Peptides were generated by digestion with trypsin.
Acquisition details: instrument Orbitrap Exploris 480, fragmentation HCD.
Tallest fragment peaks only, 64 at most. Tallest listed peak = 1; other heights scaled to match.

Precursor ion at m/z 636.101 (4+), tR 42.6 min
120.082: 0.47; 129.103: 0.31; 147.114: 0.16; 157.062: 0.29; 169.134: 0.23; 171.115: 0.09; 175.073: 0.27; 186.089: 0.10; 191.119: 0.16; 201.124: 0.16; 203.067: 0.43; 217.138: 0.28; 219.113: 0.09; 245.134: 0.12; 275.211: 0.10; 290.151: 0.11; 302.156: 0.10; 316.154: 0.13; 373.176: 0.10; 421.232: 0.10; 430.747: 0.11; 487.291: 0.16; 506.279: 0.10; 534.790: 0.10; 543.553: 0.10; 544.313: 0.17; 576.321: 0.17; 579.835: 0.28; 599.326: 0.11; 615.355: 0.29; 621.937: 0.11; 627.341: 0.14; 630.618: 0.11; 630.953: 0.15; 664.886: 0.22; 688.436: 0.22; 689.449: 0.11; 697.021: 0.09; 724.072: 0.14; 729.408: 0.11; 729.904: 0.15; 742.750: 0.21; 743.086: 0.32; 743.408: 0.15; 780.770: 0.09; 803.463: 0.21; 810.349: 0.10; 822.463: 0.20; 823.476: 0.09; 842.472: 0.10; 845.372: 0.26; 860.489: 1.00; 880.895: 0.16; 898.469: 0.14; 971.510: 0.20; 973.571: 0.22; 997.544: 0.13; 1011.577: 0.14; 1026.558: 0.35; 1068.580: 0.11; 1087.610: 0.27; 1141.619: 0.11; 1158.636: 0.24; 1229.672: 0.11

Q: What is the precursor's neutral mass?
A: The value is 2540.375 Da, the product of (m/z − 1.00728) and 4.

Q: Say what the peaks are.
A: {"147.114": "y1 +K", "275.211": "y2 +K", "688.436": "y6", "803.463": "y7 +D", "860.489": "y8 +G", "430.747": "y8²⁺", "973.571": "y9 +L", "487.291": "y9²⁺", "1087.610": "y10 +N", "544.313": "y10²⁺", "1158.636": "y11 +A", "579.835": "y11²⁺", "1229.672": "y12 +A", "615.355": "y12²⁺", "664.886": "y13²⁺ +V", "729.408": "y14²⁺ +E", "742.750": "y21³⁺", "203.067": "b2 +SD", "316.154": "b3 +L", "373.176": "b4 +G", "971.510": "b9", "129.103": "y1-H2O", "842.472": "y8-H2O", "1141.619": "y11-NH3", "175.073": "a2", "171.115": "LG internal", "186.089": "AN internal", "217.138": "ML-CO internal", "245.134": "ML internal", "599.326": "PMLKE internal", "729.904": "y14²⁺ 13C", "743.086": "y21³⁺ 13C"}

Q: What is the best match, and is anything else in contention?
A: SDLGPMLKEIEVAANLGDATQLKK
Conf.: near certain, 99%
Next best: n/a

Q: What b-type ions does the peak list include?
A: b2, b3, b4 and b9.

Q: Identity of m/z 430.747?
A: Ion y8²⁺ is the peak at m/z 430.747: the last 8 residues (GDATQLKK), charge 2+.

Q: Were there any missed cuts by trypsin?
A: 2 altogether: after K8 and K23.

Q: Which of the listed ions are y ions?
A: y1, y2, y6, y7, y8, y9, y10, y11, y12, y13, y14 and y21.